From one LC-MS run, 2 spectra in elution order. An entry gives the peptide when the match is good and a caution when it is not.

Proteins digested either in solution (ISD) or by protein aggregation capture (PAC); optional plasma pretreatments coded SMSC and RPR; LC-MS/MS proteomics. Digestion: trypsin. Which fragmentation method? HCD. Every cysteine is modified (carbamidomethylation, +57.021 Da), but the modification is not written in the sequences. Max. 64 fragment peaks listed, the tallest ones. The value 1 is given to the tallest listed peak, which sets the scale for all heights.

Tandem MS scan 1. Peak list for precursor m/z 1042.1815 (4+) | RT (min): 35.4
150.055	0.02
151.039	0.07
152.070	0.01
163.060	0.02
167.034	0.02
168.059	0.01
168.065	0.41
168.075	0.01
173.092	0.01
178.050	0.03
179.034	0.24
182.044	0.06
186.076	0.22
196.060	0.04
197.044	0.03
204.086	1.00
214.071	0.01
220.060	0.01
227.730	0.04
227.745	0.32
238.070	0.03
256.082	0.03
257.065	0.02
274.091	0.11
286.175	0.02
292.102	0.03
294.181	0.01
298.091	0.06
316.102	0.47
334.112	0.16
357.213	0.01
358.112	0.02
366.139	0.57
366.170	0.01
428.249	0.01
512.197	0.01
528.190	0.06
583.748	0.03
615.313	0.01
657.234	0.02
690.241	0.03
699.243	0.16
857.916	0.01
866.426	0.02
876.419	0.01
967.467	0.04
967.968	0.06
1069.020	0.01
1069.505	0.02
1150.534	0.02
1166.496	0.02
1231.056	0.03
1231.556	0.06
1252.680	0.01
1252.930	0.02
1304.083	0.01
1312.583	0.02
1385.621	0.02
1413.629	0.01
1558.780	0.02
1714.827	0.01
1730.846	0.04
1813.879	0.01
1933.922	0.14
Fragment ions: no assignments
Likeliest peptide: unassigned

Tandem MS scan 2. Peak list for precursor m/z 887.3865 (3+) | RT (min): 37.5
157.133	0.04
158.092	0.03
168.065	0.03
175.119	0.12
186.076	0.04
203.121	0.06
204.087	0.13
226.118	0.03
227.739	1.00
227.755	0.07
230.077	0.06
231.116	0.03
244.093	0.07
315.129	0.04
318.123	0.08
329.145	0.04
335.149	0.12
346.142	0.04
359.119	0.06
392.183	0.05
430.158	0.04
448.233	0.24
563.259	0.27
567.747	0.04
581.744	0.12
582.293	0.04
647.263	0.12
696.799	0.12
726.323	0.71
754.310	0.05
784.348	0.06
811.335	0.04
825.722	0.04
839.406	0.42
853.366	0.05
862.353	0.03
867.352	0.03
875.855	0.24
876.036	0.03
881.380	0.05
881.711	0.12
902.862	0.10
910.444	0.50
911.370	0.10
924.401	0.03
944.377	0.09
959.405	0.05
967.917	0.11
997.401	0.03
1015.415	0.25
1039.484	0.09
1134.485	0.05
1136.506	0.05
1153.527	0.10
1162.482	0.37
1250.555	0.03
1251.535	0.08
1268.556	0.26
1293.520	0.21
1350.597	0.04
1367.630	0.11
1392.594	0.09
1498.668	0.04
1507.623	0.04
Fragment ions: no assignments
Likeliest peptide: unassigned